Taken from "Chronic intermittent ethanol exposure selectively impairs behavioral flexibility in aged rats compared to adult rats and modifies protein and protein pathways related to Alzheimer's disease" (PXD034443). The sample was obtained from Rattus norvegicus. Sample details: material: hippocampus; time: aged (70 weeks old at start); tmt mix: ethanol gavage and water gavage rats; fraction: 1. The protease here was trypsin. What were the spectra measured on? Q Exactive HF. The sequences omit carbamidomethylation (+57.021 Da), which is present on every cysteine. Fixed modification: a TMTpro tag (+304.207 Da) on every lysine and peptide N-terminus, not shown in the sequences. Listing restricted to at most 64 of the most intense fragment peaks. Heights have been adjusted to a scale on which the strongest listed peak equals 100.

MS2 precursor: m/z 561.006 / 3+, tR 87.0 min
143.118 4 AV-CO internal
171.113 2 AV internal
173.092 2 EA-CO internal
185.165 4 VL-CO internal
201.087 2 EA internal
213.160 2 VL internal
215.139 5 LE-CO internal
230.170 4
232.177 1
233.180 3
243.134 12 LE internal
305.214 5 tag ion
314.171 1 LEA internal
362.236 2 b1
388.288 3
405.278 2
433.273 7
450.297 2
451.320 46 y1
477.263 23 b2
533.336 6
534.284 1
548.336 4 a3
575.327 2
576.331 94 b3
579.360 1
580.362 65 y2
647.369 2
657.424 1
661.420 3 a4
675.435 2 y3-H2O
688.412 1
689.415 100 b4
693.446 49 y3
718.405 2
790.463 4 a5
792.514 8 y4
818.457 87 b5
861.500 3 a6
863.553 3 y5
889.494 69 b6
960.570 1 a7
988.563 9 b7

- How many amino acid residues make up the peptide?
  10 residues.

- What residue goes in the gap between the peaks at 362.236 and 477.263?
  The interval measures 115.027 and matches aspartate (D), residue mass 115.027.

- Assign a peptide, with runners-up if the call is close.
  GDVLEAVLEK (high)

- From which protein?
  Reticulon-3 (Rtn3, Q6RJR6), residues 598 to 607.

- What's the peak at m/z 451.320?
  The m/z 451.320 peak is y1, meaning the last residue (K), charge 1+.